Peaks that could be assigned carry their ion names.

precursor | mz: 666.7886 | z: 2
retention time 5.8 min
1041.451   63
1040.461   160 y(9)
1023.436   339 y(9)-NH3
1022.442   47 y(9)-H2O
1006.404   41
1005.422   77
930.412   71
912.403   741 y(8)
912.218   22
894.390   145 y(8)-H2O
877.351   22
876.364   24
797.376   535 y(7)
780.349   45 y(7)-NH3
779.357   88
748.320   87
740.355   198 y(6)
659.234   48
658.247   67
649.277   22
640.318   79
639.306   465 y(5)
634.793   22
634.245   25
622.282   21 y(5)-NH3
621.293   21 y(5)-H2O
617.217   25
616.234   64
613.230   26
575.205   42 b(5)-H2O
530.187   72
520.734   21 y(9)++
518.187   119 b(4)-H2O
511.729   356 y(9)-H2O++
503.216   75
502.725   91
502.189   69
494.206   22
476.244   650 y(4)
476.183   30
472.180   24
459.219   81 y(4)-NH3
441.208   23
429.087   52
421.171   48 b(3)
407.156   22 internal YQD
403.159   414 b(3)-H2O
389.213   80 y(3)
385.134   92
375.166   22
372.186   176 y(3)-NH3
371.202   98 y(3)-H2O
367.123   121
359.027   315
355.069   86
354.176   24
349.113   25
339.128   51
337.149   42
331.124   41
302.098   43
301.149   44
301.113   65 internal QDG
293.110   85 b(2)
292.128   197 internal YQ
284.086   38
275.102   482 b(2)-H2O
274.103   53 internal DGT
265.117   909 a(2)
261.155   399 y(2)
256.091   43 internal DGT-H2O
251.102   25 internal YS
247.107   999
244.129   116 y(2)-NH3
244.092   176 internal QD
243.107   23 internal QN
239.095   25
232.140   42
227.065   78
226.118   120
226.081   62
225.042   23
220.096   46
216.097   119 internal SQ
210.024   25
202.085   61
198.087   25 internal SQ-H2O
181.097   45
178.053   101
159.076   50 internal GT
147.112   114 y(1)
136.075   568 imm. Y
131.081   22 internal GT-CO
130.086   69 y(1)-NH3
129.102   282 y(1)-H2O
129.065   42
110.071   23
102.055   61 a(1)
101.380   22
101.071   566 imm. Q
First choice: EYQDGTYSQNK (confidence 0.99)
Mods: none | Chemical formula: C56H81N15O23 | Monoisotopic mass: 1331.5630 Da | Bond coverage: 9 of 10 | Taxon: Dictyostelium discoideum | Neutral mass: 1331.563 Da | Stretches of unproven order: E1-Y2

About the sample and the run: Species in the dataset: Dictyostelium discoideum and Salmonella enterica subsp. enterica serovar Typhimurium str. 14028S. Sample details: fraction: gel slice 2. The digest was prepared with trypsin. Spectra from Q Exactive, fragmentation method HCD.